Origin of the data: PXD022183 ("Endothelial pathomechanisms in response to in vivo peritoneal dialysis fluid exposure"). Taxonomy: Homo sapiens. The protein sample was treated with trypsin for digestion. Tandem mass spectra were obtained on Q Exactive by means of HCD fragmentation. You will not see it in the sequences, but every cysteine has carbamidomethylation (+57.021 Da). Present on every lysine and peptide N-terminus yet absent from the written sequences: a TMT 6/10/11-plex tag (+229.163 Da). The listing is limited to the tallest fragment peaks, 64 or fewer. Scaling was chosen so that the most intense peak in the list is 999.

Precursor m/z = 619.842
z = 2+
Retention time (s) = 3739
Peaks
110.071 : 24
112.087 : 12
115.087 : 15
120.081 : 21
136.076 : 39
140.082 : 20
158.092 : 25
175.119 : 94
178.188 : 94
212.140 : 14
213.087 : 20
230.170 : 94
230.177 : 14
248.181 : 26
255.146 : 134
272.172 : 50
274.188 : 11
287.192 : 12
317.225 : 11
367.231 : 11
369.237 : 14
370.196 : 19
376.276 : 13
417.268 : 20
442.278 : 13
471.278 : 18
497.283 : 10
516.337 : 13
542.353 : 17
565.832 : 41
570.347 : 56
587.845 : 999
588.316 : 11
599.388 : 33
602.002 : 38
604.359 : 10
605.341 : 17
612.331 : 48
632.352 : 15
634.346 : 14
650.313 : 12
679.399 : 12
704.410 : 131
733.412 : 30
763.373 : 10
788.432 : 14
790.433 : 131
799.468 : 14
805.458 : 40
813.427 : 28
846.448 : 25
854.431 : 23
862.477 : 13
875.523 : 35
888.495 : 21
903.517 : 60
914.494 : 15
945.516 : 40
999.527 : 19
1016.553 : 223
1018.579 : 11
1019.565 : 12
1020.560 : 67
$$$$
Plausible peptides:
1. GM[+15.9949]TVYGLPR	secure, 99%
PTMs: oxidation on M2
Molecular formula: C52[13C]4H92N13[15N]O15S
Calculated monoisotopic mass: 1237.6692 Da
Intensity explained: 65%
Bonds covered: 8 of 8
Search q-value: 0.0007
Organism: Homo sapiens
Ions assigned: 112.087 imm R-NH3; 136.076 imm Y; 158.092 y1-NH3; 175.119 y1; 230.170 cleaved tag; 255.146 y2-NH3; 272.172 y2; 287.192 b1; 442.278 y4; 471.278 b3-CH4SO; 570.347 b4-CH4SO; 587.845 parent-CH4SO^2+; 588.316 y5-NH3; 605.341 y5; 634.346 b4; 704.410 y6; 733.412 b5-CH4SO; 788.432 y7-NH3; 790.433 b6-CH4SO; 805.458 y7; 854.431 b6; 888.495 y8-CH4SO; 903.517 b7-CH4SO